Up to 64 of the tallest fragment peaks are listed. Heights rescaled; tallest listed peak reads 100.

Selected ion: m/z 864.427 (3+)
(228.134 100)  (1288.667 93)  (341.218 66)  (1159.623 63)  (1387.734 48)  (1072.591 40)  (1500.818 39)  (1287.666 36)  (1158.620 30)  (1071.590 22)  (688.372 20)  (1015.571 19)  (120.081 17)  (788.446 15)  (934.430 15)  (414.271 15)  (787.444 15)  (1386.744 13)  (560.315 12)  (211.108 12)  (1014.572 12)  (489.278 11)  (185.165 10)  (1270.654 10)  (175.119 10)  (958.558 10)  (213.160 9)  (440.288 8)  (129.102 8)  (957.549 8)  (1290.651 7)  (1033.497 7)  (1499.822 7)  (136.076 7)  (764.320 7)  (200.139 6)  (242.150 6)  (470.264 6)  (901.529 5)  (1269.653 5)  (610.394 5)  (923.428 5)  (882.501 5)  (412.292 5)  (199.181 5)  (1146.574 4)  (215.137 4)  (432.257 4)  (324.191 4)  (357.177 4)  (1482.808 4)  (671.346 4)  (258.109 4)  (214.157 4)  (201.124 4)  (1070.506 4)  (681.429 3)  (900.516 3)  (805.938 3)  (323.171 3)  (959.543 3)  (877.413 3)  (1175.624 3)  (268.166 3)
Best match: GEAVYQIGVEDNGLLVGLAEEEMR
Posterior probability: 90%
Chemical formula: C111H179N29O40S | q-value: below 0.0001 | Species: Homo sapiens | Precursor neutral mass: 2590.259 Da
Peak labels:
136.076	imm Y
175.119	y1
258.109	b3
357.177	b4
764.320	y6
877.413	y7
934.430	y8
1033.497	y9
1146.574	y10

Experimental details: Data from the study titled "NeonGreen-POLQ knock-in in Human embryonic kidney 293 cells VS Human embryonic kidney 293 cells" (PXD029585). organism=Homo sapiens. Recorded for this sample: strain: HEK-293T; material: nuclear extract; extract: mNeonGreen-Trap immunoprecipitation. Digestion of the proteins employed trypsin. Instrument used: Orbitrap Exploris 480. Fragmentation used: HCD.